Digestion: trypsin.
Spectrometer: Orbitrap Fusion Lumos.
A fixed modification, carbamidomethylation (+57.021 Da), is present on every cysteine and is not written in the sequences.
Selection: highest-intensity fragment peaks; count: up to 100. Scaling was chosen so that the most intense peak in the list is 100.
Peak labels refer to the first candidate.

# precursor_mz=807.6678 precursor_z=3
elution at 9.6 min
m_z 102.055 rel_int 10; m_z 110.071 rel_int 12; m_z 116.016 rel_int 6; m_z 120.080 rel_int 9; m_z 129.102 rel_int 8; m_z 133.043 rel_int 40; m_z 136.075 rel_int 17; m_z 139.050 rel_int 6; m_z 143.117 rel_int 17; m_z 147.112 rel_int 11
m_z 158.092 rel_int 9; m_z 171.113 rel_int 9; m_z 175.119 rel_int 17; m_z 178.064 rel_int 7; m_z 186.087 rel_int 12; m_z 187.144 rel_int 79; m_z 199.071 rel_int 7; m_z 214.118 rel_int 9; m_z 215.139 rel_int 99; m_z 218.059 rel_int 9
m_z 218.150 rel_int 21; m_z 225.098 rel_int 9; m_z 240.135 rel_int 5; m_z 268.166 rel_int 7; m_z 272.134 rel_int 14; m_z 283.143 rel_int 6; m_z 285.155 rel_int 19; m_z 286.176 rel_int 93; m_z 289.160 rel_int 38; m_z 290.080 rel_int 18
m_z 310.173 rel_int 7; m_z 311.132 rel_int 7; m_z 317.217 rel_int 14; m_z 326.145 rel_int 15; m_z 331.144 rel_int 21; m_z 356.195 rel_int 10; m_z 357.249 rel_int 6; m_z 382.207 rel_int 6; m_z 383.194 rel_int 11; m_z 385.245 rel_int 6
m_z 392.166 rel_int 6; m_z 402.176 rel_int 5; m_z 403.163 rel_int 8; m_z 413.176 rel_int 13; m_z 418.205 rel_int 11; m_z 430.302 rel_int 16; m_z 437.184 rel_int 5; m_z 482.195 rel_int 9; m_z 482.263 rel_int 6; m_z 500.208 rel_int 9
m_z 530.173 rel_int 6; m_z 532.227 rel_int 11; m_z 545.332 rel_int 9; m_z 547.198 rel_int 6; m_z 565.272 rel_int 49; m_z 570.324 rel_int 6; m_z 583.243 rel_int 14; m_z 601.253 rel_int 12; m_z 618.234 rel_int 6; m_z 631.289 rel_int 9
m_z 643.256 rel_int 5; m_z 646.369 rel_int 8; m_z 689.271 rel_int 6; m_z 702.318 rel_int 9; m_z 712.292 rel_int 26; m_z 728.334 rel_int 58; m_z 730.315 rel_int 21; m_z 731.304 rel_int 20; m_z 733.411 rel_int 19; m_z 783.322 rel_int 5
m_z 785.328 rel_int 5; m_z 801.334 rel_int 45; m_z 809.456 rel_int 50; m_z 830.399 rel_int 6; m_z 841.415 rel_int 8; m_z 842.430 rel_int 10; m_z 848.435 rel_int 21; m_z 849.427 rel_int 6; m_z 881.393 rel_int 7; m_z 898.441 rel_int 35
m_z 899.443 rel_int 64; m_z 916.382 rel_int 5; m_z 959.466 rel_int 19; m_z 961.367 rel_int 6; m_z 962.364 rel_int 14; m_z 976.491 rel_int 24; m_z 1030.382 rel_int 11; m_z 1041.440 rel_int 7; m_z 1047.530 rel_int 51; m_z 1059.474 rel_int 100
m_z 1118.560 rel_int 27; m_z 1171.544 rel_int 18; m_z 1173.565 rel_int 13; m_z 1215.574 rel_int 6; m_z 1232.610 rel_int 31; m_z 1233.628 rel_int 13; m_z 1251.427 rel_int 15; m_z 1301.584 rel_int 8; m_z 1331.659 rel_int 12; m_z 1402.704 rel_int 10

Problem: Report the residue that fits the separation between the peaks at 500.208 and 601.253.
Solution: The separation is 101.045, consistent with threonine (T) at residue mass 101.048.

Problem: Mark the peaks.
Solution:
175.119 → y(1)+ +R
289.160 → y(2)+ +N
418.205 → y(3)+ +E
565.272 → y(4)+ +F
283.143 → y(4)++
728.334 → y(5)+ +Y
841.415 → y(6)+ +L
898.441 → y(7)+ +G
1171.544 → y(9)+ +LC
326.145 → b(3)+ +TSH
413.176 → b(4)+ +S
500.208 → b(5)+ +S
601.253 → b(6)+ +T
801.334 → b(8)+ +EA
961.367 → b(9)+ +C
158.092 → y(1)-NH3+
272.134 → y(2)-NH3+
1041.440 → y(8)-NH3+
482.195 → b(5)-H2O+
583.243 → b(6)-H2O+
712.292 → b(7)-H2O+
783.322 → b(8)-H2O+
392.166 → b(8)-H2O++
331.144 → internal LCG
403.163 → internal CEL
102.055 → Imm-E
110.071 → Imm-H
120.080 → Imm-F
133.043 → Imm-C(cam)
136.075 → Imm-Y

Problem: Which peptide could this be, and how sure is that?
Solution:
1. TSHSSTEACCELCGLYFENR [0.99]

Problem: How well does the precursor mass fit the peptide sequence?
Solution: With a calculated m/z of 807.6683, the error comes to -0.6 ppm.

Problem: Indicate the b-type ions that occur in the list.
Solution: b3, b4, b5, b6, b8 and b9.

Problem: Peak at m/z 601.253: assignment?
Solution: Ion: b(6)+. m/z: 601.253. Corresponds to the first 6 residues (TSHSST), charge 1+.